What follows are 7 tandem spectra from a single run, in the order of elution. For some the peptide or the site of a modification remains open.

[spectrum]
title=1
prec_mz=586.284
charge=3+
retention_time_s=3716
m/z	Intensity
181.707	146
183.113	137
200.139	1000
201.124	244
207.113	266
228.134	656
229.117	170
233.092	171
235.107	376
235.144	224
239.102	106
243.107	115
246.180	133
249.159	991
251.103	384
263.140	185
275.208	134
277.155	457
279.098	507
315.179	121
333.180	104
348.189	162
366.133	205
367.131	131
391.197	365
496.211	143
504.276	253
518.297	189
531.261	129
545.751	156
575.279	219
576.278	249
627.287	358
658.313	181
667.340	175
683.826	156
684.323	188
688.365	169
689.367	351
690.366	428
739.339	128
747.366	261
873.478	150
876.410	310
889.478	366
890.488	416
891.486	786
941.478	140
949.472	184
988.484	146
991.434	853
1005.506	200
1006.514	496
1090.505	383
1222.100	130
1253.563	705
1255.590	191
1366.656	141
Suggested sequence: [+57.0215]-VAYIYVDENDNEKK (moderate)
Ion assignments:
a2: 200.139
b2: 228.134
y2: 275.208
internal-AYI: 348.189
b3: 391.197
y8++: 496.211
b4: 504.276
y4: 518.297
y9++: 545.751
y10++: 627.287
b5: 667.340
y11++: 683.826
y11++ iso1: 684.323
y6: 747.366
y7: 876.410
y8: 991.434
y9: 1090.505
y10: 1253.563
y11: 1366.656

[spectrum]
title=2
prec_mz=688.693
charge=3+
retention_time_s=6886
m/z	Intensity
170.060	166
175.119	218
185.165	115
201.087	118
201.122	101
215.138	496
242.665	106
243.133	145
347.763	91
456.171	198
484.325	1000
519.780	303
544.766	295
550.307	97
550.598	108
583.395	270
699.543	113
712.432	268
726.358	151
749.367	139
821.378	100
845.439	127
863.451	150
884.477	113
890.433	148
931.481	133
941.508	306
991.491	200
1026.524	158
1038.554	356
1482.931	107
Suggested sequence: ELLSKYEYPGD[+57.0215]EVPVIR (moderate)
Ion assignments:
y1: 175.119
internal-LS: 201.122
a2: 215.138
y4++: 242.665
b2: 243.133
internal-PGD[+57.0215]E: 456.171
y4: 484.325
y9++: 519.780
y5: 583.395
y6: 712.432
b7-H2O: 845.439
b7: 863.451
y7: 884.477
y8: 941.508
b8: 1026.524
y9: 1038.554

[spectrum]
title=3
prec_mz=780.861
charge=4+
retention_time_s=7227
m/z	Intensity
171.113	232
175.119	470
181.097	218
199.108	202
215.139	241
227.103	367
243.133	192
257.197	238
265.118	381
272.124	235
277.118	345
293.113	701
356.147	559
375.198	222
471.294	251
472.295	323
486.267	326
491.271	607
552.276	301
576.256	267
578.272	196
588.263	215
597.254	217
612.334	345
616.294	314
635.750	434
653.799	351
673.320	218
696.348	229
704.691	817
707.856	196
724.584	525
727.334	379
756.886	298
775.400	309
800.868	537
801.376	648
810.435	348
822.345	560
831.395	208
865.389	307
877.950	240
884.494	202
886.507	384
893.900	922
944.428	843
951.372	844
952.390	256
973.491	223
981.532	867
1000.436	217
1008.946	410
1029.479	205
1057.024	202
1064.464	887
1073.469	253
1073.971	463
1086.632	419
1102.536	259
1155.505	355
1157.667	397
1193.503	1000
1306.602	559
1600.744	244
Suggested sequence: KKPEEPTYEETGEFFIEIEDEDC[+57.0215]KR via the M+2 peak (very strong)
Ion assignments:
internal-PT-CO: 171.113
y1: 175.119
internal-PT-H2O: 181.097
internal-PT: 199.108
internal-IE-CO: 215.139
internal-PE: 227.103
internal-IE: 243.133
b2: 257.197
internal-TY: 265.118
internal-EF: 277.118
internal-YE: 293.113
internal-PEE: 356.147
y4: 578.272
y9++: 597.254
b5: 612.334
b10++: 616.294
y10++: 653.799
y11++: 727.334
y12++: 800.868
y12++ iso1: 801.376
b7: 810.435
y6: 822.345
y13++: 865.389
y14++: 893.900
y15++: 944.428
y7: 951.372
b8: 973.491
y16-NH3++: 1000.436
y16++: 1008.946
y8: 1064.464
y17++: 1073.469
y17++ iso1: 1073.971
b9: 1102.536
y9: 1193.503
y10: 1306.602
y12: 1600.744

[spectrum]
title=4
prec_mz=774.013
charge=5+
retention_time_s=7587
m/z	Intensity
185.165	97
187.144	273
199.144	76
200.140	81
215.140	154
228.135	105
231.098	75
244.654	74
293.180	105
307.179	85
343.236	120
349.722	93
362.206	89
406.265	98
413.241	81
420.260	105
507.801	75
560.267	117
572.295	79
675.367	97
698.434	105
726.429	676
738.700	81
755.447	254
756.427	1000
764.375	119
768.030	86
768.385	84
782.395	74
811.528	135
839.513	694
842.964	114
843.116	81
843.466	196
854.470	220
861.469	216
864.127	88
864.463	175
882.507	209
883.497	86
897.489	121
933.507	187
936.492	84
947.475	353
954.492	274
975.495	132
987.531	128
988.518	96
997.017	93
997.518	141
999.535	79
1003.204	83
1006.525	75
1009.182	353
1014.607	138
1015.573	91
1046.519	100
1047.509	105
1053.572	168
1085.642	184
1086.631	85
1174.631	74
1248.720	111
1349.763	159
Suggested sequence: VYRPPIIYGDVSRPAPM[+15.9949]TLEEITYAQSLTNKPVK via the M+3 peak (moderate); else VYRPPIIYGDVSRPAPM[+15.9949]TLEEITYAQSLTN[+0.9840]KPVK via the M+2 peak (very weak)
Either deamidation, or the instrument picked a heavier isotope.
Ion assignments (top candidate):
b5++: 307.179
y3: 343.236
b7++: 420.260
y9++: 507.801
y12++: 675.367
a6: 698.434
b6: 726.429
b7: 839.513
b15++: 842.964
b15++ iso1: 843.466
y23+++: 864.127
y23+++ iso1: 864.463
y26+++: 954.492
b18-H2O++: 1006.525
y9: 1014.607
y10: 1085.642
b10: 1174.631
y12: 1349.763

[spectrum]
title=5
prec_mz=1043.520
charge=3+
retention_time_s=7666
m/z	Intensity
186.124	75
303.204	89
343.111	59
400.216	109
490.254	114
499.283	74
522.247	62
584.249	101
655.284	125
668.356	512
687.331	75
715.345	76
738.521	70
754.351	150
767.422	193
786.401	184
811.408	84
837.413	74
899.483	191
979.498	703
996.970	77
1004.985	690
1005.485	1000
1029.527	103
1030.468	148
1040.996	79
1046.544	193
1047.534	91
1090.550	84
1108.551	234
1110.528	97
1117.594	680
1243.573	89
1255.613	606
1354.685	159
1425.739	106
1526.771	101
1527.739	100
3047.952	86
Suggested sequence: VGKDVSEAIFAPP[+15.9949]NC[+57.0215]TAVFEPDVPHMGVK via the M+1 peak (weak); else VGKDVSEAIFAP[+15.9949]PNC[+57.0215]TAVFEPDVPHMGVK via the M+1 peak (weak)
Too few site-determining ions to place the modification firmly.
Ion assignments (top candidate):
internal-GK: 186.124
y3: 303.204
b4: 400.216
y9++: 490.254
b5: 499.283
internal-PHMGV: 522.247
y6: 668.356
y7: 767.422
b8: 786.401
b9: 899.483
y9: 979.498
y18-H2O++: 996.970
b10-NH3: 1029.527
b10: 1046.544
y10-H2O: 1090.550
y10: 1108.551
b11: 1117.594
y11: 1255.613
y12: 1354.685
y13: 1425.739
y14: 1526.771

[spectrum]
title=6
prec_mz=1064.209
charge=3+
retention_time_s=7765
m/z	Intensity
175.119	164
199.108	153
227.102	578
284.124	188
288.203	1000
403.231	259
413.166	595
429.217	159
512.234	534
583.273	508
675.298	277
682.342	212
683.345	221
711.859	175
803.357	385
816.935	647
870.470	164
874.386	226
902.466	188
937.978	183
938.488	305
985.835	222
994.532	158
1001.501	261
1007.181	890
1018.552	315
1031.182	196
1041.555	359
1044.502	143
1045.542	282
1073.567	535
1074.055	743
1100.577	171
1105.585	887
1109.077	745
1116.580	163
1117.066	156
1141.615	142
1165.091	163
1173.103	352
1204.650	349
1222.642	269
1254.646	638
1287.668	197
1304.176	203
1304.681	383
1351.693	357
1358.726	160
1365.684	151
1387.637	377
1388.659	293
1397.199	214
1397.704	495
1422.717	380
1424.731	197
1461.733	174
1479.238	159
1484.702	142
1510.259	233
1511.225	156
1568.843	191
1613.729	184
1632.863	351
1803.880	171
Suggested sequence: VAPEGEVYQAGTLAGNPLAM[+15.9949]VSGSETLKDLR via the M+1 peak (very strong)
Ion assignments:
y1: 175.119
internal-PE-CO: 199.108
internal-PE: 227.102
internal-PEG: 284.124
y2: 288.203
y3: 403.231
internal-PEGE: 413.166
internal-PLAM[+15.9949]: 429.217
internal-PEGEV: 512.234
b6: 583.273
internal-PEGEVY: 675.298
b7: 682.342
b7 iso1: 683.345
y13++: 711.859
y15++: 816.935
y17-CH4SO++: 870.470
y17++: 902.466
y18++: 937.978
y18++ iso1: 938.488
y19++: 994.532
y9: 1018.552
b10: 1044.502
y21++: 1073.567
y22-NH3++: 1100.577
y10: 1105.585
y22++: 1109.077
y23++: 1173.103
y11: 1204.650
y24-CH4SO++: 1222.642
y24++: 1254.646
y25++: 1304.176
y25++ iso1: 1304.681
y12: 1351.693
y13-CH4SO: 1358.726
y27++: 1397.199
y27++ iso1: 1397.704
y13: 1422.717
y28++: 1461.733
y29++: 1510.259
y15: 1632.863

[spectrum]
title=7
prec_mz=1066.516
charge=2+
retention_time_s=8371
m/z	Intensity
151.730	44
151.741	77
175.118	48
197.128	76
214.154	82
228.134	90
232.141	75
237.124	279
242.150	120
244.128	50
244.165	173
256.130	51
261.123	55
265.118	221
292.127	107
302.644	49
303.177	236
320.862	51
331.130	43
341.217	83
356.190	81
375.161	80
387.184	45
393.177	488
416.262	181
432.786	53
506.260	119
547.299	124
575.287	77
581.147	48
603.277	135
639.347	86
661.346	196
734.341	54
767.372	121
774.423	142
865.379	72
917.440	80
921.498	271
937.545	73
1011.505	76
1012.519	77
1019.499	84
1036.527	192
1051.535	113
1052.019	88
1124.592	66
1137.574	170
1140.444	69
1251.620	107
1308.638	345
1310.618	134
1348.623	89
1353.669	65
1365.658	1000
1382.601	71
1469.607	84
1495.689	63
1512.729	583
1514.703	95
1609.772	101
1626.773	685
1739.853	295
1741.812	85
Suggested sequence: no confident match

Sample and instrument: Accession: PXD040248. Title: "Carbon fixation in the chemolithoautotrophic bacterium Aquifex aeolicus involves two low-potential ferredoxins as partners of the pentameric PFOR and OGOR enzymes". The sample under study is from Aquifex aeolicus. Shotgun proteomic profiling of the chemolithoautotrophic hyperthermophile Aquifex aeolicus grown on hydrogen, thiosulfate and CO2, to check which carbon fixation enzymes (reverse TCA cycle, putative Wood-Ljungdahl-like pathway) are produced. These two runs are duplicate total-protein extracts prepared with the S-Trap method; there is no experimental contrast. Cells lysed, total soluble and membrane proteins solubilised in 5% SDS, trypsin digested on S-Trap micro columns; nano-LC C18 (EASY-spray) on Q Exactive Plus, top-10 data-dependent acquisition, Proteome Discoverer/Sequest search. The peptides result from digestion with trypsin. Fragmentation | HCD.